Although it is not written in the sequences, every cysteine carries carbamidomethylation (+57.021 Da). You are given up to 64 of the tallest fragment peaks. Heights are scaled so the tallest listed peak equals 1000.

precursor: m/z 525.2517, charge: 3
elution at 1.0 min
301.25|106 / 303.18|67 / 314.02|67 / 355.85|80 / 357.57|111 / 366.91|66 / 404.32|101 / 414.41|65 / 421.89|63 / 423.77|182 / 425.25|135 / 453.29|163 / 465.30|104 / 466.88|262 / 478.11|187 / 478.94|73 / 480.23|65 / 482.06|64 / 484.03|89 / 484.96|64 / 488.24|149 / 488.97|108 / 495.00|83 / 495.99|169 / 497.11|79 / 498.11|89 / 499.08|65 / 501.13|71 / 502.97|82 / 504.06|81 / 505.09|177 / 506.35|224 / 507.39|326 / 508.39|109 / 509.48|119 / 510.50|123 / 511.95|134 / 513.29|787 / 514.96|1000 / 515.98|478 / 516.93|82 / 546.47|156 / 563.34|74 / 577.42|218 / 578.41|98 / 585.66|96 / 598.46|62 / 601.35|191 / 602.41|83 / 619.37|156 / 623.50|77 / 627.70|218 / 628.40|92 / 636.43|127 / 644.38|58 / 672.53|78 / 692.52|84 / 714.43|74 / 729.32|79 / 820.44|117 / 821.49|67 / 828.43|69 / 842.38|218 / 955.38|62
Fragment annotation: b7 = 842.38; y6-H2O = 601.35; y9++ or y5 = 505.09; y6 = 619.37; y5-NH3 = 488.24; b11++ = 636.43; b4 = 465.30; y4 = 404.32; y6-H2O isotope = 602.41; b6 = 729.32; y7-H2O = 714.43; y8-NH3 = 828.43; y3 = 303.18; y7++ = 366.91; b7++ = 421.89; b8 = 955.38
Sequences that fit:
  N(+0.98)GEYTYIINTTAGR (fair)
Measured neutral mass: 1572.733 Da

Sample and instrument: Cleaved with trypsin. The data come from LTQ Orbitrap Velos. Expect fragment mass errors of up to 0.5 m/z.